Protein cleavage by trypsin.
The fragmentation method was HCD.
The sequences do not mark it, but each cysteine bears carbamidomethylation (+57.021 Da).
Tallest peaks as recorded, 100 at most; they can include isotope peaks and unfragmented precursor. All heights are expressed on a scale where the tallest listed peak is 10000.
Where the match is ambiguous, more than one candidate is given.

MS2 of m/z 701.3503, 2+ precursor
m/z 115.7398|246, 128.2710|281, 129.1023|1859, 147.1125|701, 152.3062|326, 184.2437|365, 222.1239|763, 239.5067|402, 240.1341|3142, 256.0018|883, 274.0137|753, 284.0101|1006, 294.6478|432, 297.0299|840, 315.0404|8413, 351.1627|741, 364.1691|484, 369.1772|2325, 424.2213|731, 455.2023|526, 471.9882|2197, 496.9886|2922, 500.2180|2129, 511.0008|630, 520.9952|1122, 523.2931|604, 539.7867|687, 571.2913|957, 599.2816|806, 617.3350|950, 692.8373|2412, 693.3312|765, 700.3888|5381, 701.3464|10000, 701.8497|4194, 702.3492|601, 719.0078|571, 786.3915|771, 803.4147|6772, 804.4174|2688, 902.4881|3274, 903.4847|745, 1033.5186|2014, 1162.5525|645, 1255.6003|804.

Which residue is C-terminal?
Residue: lysine (K).

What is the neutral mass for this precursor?
1400.686 Da, where the mass equals 2 times (m/z − 1.00728).

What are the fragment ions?
147.11 is y1; 617.34 is y5; 803.41 is y6; 902.49 is y7; 1033.52 is y8; 1162.55 is y9; 240.13 is b2; 369.18 is b3; 500.22 is b4; 599.28 is b5; 1255.60 is b10; 129.10 is y1-H2O; 786.39 is y6-NH3; 222.12 is b2-H2O; 351.16 is b3-H2O; 571.29 is a5; 692.84 is prec-NH3²⁺; 701.35 is prec²⁺; 701.85 is prec²⁺ 13C; 702.35 is prec²⁺ 13C2; 804.42 is y6 13C; 903.48 is y7 13C

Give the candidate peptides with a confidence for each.
- (-17.03)-QKEMVWNNNKK | secure

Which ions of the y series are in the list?
y1, y5, y6, y7, y8 and y9.

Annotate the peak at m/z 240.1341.
It is b2 at m/z 240.1341: the first 2 residues (QK), charge 1+.

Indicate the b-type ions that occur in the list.
b2, b3, b4, b5 and b10.

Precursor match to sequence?
With a calculated m/z of 701.3508, the error comes to -0.7 ppm.